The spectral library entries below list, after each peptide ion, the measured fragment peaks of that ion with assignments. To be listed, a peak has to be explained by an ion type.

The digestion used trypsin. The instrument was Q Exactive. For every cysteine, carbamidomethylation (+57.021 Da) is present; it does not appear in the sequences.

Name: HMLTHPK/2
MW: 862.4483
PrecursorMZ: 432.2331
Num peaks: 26
70.066 30 immonium P
84.082 25 immonium K-NH3
86.097 18 immonium L/I
101.108 5 immonium K
110.072 100 immonium H
129.103 34 y1-H2O
130.087 6 y1-NH3
147.113 18 y1
226.156 21 y2-H2O
241.113 7 a2
244.166 61 y2
269.107 24 b2
310.654 5 b5^2+
352.199 9 int(LTH)
364.182 6 b3-H2O
381.225 4 y3
382.191 7 b3
423.228 6 p-H2O^2+
455.247 4 a4
465.228 13 b4-H2O
483.238 13 b4
592.307 13 a5
595.359 16 y5
602.286 6 b5-H2O
620.296 7 b5
726.400 17 y6
Chance of being right: 0.99

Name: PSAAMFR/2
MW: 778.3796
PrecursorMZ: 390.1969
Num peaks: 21
70.066 100 immonium P
104.053 1 immonium M
120.081 3 immonium F
157.097 13 a2
158.091 1 y1-NH3
167.081 3 b2-H2O
175.119 6 y1
185.092 7 b2
230.113 2 int(SAA)
238.118 2 b3-H2O
256.129 2 b3
305.160 4 y2-NH3
322.186 1 y2
327.165 1 b4
436.202 1 y3-NH3
453.226 3 y3
524.264 6 y4
595.301 15 y5
664.323 1 y6-H2O
665.311 1 y6-NH3
682.333 31 y6
Chance of being right: 0.99

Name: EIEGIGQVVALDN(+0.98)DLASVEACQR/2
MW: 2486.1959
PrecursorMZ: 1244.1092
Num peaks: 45
175.119 9 y1
186.087 9 int(GQ)
187.071 14 int(EG)
215.139 8 a2
225.123 11 b2-H2O
243.134 9 b2
282.145 5 int(IEG-H2O)
285.155 12 int(GQV)
300.154 10 int(IEG)
303.176 8 y2
354.166 7 b3-H2O
356.191 7 int(GIGQ)
384.224 5 int(GQVV)
411.186 22 b4-H2O
429.198 25 b4
463.207 13 y3
514.287 15 a5
524.271 18 b5-H2O
534.245 28 y4
542.281 15 b5
581.290 7 b6-H2O
599.306 6 b6
663.287 33 y5
709.349 8 b7-H2O
727.359 17 b7
762.353 12 y6
808.419 20 b8-H2O
826.430 25 b8
849.385 35 y7
920.423 26 y8
925.501 10 b9
996.536 8 b10
1033.508 29 y9
1148.536 34 y10
1246.534 5 y11-NH3
1263.566 53 y11
1378.592 72 y12
1491.678 56 y13
1545.681 6 y14-NH3
1562.715 100 y14
1661.785 76 y15
1760.847 35 y16
1888.900 6 y17
1928.918 5 y18-NH3
1945.937 37 y18
Chance of being right: 0.99

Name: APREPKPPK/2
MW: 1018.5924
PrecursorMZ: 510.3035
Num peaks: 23
84.081 21 immonium K-NH3
129.102 25 y1-H2O
130.086 5 y1-NH3
147.113 11 y1
195.113 5 int(PP)
226.154 12 y2-H2O
244.165 34 y2
323.207 17 y3-H2O
325.198 4 b3
340.198 7 b6^2+
341.218 100 y3
379.720 6 b7-H2O^2+
388.724 52 b7^2+
426.246 4 a4
437.252 18 b8^2+
454.240 14 b4
466.273 4 y8-NH3^2+
474.785 7 y8^2+
501.298 42 p-H2O^2+
566.366 4 y5
608.352 4 int(PREPK)
679.388 95 b6
776.440 8 b7
Chance of being right: 0.99